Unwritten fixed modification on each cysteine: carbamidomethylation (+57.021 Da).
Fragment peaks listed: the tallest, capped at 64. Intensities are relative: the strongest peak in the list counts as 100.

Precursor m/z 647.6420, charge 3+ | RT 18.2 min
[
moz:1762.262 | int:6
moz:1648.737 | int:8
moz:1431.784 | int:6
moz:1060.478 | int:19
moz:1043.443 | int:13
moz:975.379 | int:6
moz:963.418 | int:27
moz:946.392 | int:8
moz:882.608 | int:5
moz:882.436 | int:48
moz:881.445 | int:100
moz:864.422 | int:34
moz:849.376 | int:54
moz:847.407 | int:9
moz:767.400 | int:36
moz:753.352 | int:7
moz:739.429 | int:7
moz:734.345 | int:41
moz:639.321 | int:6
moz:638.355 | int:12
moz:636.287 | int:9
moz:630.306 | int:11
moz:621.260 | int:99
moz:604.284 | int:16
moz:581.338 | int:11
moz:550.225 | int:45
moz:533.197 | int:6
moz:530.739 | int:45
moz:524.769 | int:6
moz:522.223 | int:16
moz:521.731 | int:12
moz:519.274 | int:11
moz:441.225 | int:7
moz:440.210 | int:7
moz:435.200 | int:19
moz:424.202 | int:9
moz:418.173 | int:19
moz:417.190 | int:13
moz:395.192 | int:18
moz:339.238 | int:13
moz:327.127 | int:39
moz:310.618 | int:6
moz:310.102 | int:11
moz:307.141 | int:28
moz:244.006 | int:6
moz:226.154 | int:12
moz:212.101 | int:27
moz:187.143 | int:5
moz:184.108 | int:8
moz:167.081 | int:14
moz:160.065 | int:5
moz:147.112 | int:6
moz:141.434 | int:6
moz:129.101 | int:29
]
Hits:
* KPLNQGENPNDLADQCK, 99%
Modifications: only the fixed ones
Elemental formula: C79H129N25O30S
Theoretical neutral mass: 1939.9058 Da
Error: -0.8 ppm
Source protein: Glutamine/asparagine-rich protein mdt-30 (mdt-30, P34428)
Neutral mass: 1939.904 Da
Order not shown by the fragments: K1-P2, N4-Q5
Interpreted peaks: 129.101: y1-H2O+; 147.112: y1+; 184.108: int(NP-CO); 212.101: int(NP); 226.154: b2+; 307.141: y2+; 327.127: int(PND); 339.238: b3+; 417.190: y3-H2O+; 418.173: y3-NH3+; 435.200: y3+; 440.210: int(PNDL); 441.225: b8++; 521.731: y9-H2O++; 522.223: y9-NH3++; 530.739: y9++; 533.197: y4-NH3+; 550.225: y4+; 581.338: b5+; 604.284: b11++; 621.260: y5+; 638.355: b6+; 734.345: y6+; 767.400: b7+; 849.376: y7+; 864.422: b8-NH3+; 881.445: b8+; 946.392: y8-NH3+; 963.418: y8+; 1043.443: y9-NH3+; 1060.478: y9+

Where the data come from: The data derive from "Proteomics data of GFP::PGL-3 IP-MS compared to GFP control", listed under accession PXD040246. Material from Caenorhabditis elegans was analysed. The sample: material: embryos; treatment: heat stress (26 °C); extract: GFP-Trap immunoprecipitation. Protein digestion was performed with trypsin. How were the spectra acquired? On Orbitrap Exploris 480, using HCD.